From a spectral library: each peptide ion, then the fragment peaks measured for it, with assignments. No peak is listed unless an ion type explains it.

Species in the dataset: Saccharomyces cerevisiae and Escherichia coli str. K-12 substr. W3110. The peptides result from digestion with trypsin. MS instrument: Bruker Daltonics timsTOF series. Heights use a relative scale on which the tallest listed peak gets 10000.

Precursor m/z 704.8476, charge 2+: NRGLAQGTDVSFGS
292.124: 978 (y(3)-18)
379.159: 1265 (y(4)-18)
397.175: 1172 (y(4))
457.226: 3760 (b(9)^2)
512.292: 2150 (b(5))
612.354: 1214 (a(6))
614.799: 1180 (b(12)-18^2)
640.354: 2732 (b(6))
798.412: 1476 (b(8))
913.447: 10000 (b(9))
1012.518: 5405 (b(10))
1081.531: 9619 (y(11))
1099.544: 2462 (b(11))
Match confidence: very strong, 99%

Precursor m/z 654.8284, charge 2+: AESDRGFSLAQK
258.141: 939 (y(2)-17)
346.211: 2670 (y(3))
645.831: 1730 (precursor-18^2)
763.338: 799 (b(7))
832.347: 1071 (b(8)-18)
850.365: 1220 (b(8))
906.518: 2151 (y(8))
963.455: 4021 (b(9))
1034.488: 10000 (b(10))
1162.539: 5667 (b(11))
Match confidence: very strong, 99%